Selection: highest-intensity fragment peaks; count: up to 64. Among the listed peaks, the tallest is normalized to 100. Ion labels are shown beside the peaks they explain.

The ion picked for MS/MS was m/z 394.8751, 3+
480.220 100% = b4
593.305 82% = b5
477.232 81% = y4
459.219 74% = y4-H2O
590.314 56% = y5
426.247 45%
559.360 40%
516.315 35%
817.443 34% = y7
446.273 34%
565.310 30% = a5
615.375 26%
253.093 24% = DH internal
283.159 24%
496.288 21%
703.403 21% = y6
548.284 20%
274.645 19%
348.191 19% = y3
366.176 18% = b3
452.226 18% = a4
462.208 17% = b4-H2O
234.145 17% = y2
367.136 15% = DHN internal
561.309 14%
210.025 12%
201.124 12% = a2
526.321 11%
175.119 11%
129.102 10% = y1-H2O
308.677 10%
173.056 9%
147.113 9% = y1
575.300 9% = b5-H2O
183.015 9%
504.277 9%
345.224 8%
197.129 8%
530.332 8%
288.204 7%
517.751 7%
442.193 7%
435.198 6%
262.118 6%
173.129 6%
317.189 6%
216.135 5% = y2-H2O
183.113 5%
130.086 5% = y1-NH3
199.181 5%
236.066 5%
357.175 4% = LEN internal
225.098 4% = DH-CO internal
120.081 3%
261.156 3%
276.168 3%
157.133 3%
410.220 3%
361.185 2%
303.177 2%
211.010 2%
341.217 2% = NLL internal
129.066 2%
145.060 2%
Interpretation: LDHNLLENSK
Confidence: 0.99
PTMs: none
Mass error: -0.5 ppm
Explained intensity: 59%
Bond coverage: 7 of 9
Protein: Lumican (LUM, P51884)
Species: Homo sapiens
Neutral mass: 1181.603 Da
Termini: one end was not made by the enzyme
Residues the ladder does not order: L1-H3

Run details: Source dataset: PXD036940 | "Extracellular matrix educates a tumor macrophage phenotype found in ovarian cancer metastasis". This sample is of Homo sapiens origin. The sample: clinical group: ovarian cancer metastasis; extract: ECM enrichment, urea solubilization, trypsin digest. The peptides result from digestion with trypsin. Data were collected on Q Exactive.